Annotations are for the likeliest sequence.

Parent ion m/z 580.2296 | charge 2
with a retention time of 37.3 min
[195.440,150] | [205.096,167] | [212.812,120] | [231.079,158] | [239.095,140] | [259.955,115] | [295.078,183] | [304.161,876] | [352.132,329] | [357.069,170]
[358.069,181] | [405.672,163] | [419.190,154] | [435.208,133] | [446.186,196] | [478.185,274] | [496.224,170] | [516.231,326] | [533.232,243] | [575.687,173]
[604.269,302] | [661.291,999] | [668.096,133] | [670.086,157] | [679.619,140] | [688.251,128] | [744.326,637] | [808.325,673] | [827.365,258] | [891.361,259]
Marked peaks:
- 205.10: b2
- 295.08: internal-M[Oxidation]M[Oxidation]
- 304.16: y2
- 352.13: b3
- 419.19: y3
- 446.19: y8-CH4SO++
- 478.19: y8++
- 533.23: y4
- 604.27: y5
- 661.29: y6
- 744.33: y7-CH4SO
- 808.33: y7
- 891.36: y8-CH4SO
Possible identities:
1) GFM[Oxidation]M[Oxidation]GANDER (prob. 0.99)
Modified residues: oxidation on M3 and oxidation on M4; Molecular formula: C45H70N14O18S2; Calculated mass: 1158.4434 Da; Precursor mass error: +1.1 ppm; Intensity explained: 65%; Protein: ATP-dependent zinc metalloprotease FtsH (ftsH-1, Q8KG41); Measured neutral mass: 1158.445 Da

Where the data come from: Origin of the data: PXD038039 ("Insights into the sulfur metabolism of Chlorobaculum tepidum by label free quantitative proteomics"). Biological source: Chlorobaculum tepidum TLS. The sample: material: whole cell lysate; time: 20 hours post incubation. Digestion: trypsin. The technique used to fragment the peptides was HCD.